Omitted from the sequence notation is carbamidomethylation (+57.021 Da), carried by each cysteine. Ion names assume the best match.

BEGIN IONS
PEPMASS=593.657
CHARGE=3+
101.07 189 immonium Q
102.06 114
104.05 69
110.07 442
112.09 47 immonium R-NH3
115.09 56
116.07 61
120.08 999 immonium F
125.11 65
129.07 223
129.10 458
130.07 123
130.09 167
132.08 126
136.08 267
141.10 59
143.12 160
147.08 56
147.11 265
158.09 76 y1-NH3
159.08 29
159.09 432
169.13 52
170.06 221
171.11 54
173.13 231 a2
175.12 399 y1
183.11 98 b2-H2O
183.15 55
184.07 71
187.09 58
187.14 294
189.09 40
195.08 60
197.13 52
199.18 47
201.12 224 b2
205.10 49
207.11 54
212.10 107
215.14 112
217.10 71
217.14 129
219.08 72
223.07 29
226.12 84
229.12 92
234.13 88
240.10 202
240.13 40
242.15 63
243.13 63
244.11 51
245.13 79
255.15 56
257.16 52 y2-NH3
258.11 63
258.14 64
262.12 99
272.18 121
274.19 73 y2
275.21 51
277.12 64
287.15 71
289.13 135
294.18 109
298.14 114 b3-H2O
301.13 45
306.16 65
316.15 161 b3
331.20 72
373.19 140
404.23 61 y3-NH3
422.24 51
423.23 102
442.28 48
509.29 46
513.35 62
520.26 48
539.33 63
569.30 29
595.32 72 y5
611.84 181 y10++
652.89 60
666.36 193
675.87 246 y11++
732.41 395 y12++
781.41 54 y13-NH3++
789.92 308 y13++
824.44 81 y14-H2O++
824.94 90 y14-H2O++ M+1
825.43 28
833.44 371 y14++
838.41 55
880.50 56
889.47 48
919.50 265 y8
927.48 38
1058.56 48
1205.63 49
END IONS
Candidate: LSDLQFRPNISSFVR [99%]
Modifications: none; Backbone bonds with an ion: 9 of 14; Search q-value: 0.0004; Protein match: U3 small nucleolar ribonucleoprotein Lcp5 (NCU07331, Q7SA32); Protein's organism: Neurospora crassa; Stretches of unproven order: F6-R7, P8-I10, S11-F13

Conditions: The sample is from Neurospora crassa. Conditions of this sample: strain: FGSC 2489; genotype: wild type; medium: Vogel's salts, pre-grown on 2% sucrose; treatment: D-galacturonic acid + L-rhamnose; dose: 1 mM each; time: 2 minute. Protein digestion was performed with trypsin. Run on Q Exactive.